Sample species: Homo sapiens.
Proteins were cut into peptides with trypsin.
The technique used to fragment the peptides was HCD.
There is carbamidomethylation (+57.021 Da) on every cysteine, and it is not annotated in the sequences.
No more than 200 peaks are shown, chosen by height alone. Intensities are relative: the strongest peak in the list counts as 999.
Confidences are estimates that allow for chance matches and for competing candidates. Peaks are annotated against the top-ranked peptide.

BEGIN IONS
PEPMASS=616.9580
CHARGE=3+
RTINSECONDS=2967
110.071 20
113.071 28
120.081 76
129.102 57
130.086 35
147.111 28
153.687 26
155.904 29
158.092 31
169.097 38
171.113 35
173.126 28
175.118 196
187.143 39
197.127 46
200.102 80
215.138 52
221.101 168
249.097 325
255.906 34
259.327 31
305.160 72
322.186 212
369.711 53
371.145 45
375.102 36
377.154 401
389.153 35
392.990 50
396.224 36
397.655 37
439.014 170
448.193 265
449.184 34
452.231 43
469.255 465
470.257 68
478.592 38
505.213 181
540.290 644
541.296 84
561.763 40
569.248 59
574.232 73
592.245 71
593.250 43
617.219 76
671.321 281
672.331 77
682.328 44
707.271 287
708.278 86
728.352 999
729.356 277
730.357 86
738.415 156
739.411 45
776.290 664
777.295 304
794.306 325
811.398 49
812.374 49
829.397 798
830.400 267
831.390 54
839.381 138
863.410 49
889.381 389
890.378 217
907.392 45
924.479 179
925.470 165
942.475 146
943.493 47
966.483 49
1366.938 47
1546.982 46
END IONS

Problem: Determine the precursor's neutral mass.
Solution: A neutral mass of 1847.852 Da follows from (m/z − 1.00728) × 3.

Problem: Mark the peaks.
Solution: 110.071 is H immonium, 120.081 is F immonium, 158.092 is y1-17, 175.118 is y1, 187.143 is int LT-28, 197.127 is int LT-18, 200.102 is int QA, 215.138 is int LT, 221.101 is a2, 249.097 is b2, 305.160 is y2-17, 322.186 is y2, 377.154 is b3, 397.655 is b8^2, 448.193 is b4, 452.231 is y3-17, 469.255 is y3, 470.257 is y3 iso1, 505.213 is b5, 540.290 is y4, 541.296 is y4 iso1, 574.232 is b6-18, 592.245 is b6, 593.250 is b6 iso1, 707.271 is b7, 708.278 is b7 iso1, 728.352 is y6, 729.356 is y6 iso1, 730.357 is y6 iso2, 776.290 is b8-18, 777.295 is b8-18 iso1, 794.306 is b8, 812.374 is y7-17, 829.397 is y7, 830.400 is y7 iso1, 889.381 is b9-18, 890.378 is b9-18 iso1, 907.392 is b9, 924.479 is y8-18, 942.475 is y8

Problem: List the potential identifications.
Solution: [Gln->pyro-Glu]-QHQAGSDSLLTGMAFFR - high, 99%

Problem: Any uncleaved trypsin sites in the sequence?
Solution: There are none.

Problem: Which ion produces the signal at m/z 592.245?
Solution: m/z 592.245 represents b6, namely the first 6 residues (QHQAGS), charge 1+.

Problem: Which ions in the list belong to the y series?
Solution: y1, y2, y3, y4, y6, y7 and y8.

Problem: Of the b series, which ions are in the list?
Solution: b2, b3, b4, b5, b6, b7, b8 and b9.